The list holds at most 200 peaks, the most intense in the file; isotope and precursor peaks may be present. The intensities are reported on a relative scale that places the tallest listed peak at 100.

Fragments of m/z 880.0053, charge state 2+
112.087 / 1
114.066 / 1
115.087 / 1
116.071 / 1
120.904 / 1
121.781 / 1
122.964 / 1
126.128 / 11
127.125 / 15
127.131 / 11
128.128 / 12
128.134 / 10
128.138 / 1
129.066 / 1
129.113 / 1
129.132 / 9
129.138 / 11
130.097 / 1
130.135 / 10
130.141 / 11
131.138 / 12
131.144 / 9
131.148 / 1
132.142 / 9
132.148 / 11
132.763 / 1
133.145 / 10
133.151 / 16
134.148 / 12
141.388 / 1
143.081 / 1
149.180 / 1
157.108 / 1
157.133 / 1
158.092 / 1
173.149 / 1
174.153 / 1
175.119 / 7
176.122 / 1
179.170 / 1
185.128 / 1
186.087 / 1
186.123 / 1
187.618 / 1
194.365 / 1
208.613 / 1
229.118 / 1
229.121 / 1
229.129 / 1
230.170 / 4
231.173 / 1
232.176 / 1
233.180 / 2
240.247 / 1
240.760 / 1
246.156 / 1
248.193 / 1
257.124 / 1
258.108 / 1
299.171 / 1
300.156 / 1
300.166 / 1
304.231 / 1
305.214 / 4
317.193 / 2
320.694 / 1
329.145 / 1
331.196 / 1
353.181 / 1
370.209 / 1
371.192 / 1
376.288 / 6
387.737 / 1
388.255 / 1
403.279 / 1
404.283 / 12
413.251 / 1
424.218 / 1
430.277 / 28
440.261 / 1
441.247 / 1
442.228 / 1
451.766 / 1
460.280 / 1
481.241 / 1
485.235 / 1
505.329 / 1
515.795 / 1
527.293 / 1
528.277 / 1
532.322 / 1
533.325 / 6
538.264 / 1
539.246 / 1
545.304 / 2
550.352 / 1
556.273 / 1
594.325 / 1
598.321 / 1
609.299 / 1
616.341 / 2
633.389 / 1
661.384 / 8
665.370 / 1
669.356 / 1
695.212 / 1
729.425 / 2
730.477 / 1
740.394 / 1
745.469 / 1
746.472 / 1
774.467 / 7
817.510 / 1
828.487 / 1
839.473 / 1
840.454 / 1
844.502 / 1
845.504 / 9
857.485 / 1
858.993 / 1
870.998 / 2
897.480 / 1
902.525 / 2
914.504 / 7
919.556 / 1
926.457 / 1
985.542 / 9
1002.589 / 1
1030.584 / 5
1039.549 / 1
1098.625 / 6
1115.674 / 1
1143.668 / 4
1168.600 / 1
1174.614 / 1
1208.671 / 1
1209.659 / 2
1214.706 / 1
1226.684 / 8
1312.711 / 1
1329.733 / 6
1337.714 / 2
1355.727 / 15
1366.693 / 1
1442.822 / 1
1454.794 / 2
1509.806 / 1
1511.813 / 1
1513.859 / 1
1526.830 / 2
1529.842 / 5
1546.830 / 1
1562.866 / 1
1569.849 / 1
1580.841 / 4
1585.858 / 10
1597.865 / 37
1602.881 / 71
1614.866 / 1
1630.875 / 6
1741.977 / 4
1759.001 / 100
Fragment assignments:
  175.119 y1+ +R
  246.156 y2+ +A
  317.193 y3+ +A
  430.277 y4+ +L
  545.304 y5+ +D
  616.341 y6+ +A
  729.425 y7+ +L
  857.485 y8+ +Q
  914.504 y9+ +G
  985.542 y10+ +A
  1098.625 y11+ +L
  1226.684 y12+ +Q
  1355.727 y13+ +E
  404.283 b1+ +[+304.2071]-V
  533.325 b2+ +E
  661.384 b3+ +Q
  774.467 b4+ +L
  845.504 b5+ +A
  902.525 b6+ +G
  1030.584 b7+ +Q
  1143.668 b8+ +L
  1214.706 b9+ +A
  1329.733 b10+ +D
  1442.822 b11+ +L
  1513.859 b12+ +A
  157.108 y1-H2O+
  158.092 y1-NH3+
  229.129 y2-NH3+
  300.166 y3-NH3+
  413.251 y4-NH3+
  527.293 y5-H2O+
  528.277 y5-NH3+
  839.473 y8-H2O+
  840.454 y8-NH3+
  897.480 y9-NH3+
  1208.671 y12-H2O+
  1209.659 y12-NH3+
  1337.714 y13-H2O+
  669.356 y13-H2O++
  1312.711 b10-NH3+
  376.288 a1+
  505.329 a2+
  633.389 a3+
  746.472 a4+
  817.510 a5+
  1002.589 a7+
  1115.674 a8+
  870.998 precursor-H2O++
  1759.001 precursor+
  257.124 int. AGQ
  299.171 int. GQL
  300.156 int. LAD
  353.181 int. EQL-H2O
  370.209 int. QLAG
  371.192 int. EQL
  442.228 int. EQLA
  112.087 imm R-NH3
  129.113 imm R
  305.214 intact tag
  126.128 reporter ion
  127.125 reporter ion
  127.131 reporter ion
  128.128 reporter ion
  128.134 reporter ion
  128.138 reporter ion
  129.132 reporter ion
  129.138 reporter ion
  130.135 reporter ion
  130.141 reporter ion
  131.138 reporter ion
  131.144 reporter ion
  131.148 reporter ion
  132.142 reporter ion
  132.148 reporter ion
  133.145 reporter ion
  133.151 reporter ion
  134.148 reporter ion
  176.122 y1+ M+1
Hits:
#1 [+304.2071]-VEQLAGQLADLAAR 0.99
Modifications: a TMTpro tag on the N-terminus
Calculated mass: 1757.9960 Da
Error: +0.0 ppm
Cleavages seen: 13 of 13
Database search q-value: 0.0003
Protein: Vinculin (VCL, A0A9F2N7E9)
Protein positions: 548-561
Species: Python bivittatus
Measured neutral mass: 1757.996 Da

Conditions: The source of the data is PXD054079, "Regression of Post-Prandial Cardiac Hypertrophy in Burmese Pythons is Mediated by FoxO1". Taxon: Python bivittatus. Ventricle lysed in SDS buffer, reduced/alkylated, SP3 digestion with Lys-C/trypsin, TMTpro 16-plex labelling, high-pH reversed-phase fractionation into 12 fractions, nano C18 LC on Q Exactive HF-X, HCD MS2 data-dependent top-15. Proteins were cut into peptides with trypsin. Instrument for these spectra: Q Exactive HF-X. Fragment m/z values are singly charged equivalents where a charge could be assigned, and as recorded otherwise.